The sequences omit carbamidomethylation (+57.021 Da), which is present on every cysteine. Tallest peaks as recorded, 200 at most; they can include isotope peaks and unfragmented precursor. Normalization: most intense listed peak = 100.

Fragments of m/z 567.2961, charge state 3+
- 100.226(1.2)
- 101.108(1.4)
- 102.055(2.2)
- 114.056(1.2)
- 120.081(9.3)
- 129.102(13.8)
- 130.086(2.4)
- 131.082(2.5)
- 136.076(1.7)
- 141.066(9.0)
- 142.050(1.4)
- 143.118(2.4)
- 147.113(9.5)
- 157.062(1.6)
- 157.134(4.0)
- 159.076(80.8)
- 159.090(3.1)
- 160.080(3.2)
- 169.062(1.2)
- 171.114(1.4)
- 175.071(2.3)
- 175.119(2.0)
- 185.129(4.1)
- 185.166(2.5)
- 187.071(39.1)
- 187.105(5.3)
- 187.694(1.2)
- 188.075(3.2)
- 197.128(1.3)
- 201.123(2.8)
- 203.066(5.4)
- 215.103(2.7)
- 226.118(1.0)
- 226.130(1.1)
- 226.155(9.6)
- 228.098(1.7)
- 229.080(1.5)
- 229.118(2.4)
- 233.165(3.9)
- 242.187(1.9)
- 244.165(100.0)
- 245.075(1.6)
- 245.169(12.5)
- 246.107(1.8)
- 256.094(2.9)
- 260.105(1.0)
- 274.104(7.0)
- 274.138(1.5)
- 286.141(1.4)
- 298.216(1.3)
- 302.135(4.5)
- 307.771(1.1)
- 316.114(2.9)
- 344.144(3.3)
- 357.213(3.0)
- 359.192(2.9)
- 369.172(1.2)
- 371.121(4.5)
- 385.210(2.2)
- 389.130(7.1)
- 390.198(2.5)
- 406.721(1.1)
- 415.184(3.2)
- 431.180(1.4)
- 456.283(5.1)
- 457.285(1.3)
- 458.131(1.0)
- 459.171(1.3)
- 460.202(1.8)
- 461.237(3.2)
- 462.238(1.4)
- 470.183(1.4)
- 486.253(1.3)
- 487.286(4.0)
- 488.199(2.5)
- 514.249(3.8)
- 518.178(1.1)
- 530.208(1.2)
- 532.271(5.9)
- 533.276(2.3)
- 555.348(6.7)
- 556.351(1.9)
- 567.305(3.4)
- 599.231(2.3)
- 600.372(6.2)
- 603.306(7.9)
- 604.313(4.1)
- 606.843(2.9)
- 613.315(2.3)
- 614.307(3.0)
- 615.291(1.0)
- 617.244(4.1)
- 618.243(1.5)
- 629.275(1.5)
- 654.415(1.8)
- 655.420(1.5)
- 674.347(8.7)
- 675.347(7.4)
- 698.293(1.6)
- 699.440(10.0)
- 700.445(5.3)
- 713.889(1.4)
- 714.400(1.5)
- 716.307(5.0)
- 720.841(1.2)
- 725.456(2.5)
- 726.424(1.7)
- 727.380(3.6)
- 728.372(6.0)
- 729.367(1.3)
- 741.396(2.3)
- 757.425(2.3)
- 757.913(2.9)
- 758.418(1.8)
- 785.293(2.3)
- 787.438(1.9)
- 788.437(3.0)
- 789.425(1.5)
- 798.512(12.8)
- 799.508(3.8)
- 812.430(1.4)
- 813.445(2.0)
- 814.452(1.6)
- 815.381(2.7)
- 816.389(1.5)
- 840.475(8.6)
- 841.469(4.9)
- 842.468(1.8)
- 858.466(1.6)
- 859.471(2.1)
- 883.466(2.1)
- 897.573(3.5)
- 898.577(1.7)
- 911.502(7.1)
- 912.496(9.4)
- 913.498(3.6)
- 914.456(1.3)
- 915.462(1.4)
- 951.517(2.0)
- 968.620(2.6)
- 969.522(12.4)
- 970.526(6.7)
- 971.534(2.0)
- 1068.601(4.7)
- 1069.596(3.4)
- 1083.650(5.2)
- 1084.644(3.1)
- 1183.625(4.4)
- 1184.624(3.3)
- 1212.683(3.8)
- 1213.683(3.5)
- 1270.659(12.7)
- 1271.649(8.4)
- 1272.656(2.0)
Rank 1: DASDVEDAVVVLKDPK
Certainty: very high
Mods: none | Formula: C73H122N18O28 | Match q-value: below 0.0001 | Organism: Rhizobium johnstonii | Order not shown by the fragments: D1-A2
Peak annotations:
| m/z | ion |
|---|---|
| 101.108 | immonium K |
| 102.055 | immonium E |
| 129.102 | y1-18 |
| 130.086 | y1-17 |
| 143.118 | internal AV-28 |
| 147.113 | y1 |
| 159.076 | a2 |
| 160.080 | a2 13C |
| 169.062 | b2-18 |
| 171.114 | internal AV |
| 175.071 | internal SD-28 |
| 187.071 | b2 |
| 188.075 | b2 13C |
| 201.123 | internal VE-28 |
| 203.066 | internal SD |
| 215.103 | internal DV |
| 226.155 | y2-18 |
| 229.118 | internal VE |
| 242.187 | internal LK |
| 244.165 | y2 |
| 245.075 | internal ED |
| 245.169 | y2 13C |
| 246.107 | a3 |
| 256.094 | b3-18 |
| 274.104 | b3 |
| 286.141 | internal DAV |
| 302.135 | internal SDV |
| 316.114 | internal EDA |
| 344.144 | internal DVE |
| 357.213 | internal LKD |
| 359.192 | y3 |
| 371.121 | b4-18 |
| 385.210 | internal DAVV |
| 389.130 | b4 |
| 415.184 | internal VEDA |
| 431.180 | internal SDVE |
| 456.283 | internal VLKD |
| 457.285 | internal VLKD 13C |
| 459.171 | internal DVED |
| 460.202 | a5 |
| 470.183 | b5-18 |
| 487.286 | y4 |
| 488.199 | b5 |
| 599.231 | b6-18 |
| 600.372 | y5 |
| 606.843 | y11^2 |
| 617.244 | b6 |
| 618.243 | b6 13C |
| 699.440 | y6 |
| 700.445 | y6 13C |
| 713.889 | y13^2 |
| 785.293 | b8-18 |
| 798.512 | y7 |
| 897.573 | y8 |
| 898.577 | y8 13C |
| 968.620 | y9 |
| 1083.650 | y10 |
| 1084.644 | y10 13C |
| 1212.683 | y11 |
| 1213.683 | y11 13C |
Apparently also in the isolation window: VNREDLLALAAAANEK (3+), giving y3 390.198, y4 461.237, y5 532.271, y6 603.306, y7 674.347, y9 858.466

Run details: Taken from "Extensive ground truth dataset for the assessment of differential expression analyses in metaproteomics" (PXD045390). A ground-truth metaproteomics dataset built to benchmark statistical methods for differential protein abundance. Six microbes were grown in biological quadruplicate under one or two conditions (temperature, light, medium, or closely related strains) and their peptides were mixed at defined ratios into three background matrices (mouse feces, sterile corn root, gnotobiotic mouse feces), giving 13 mixes of different complexity in quadruplicate; pure cultures were also measured. Peptides were generated by digestion with trypsin. Measured on Orbitrap Exploris 480 (HCD).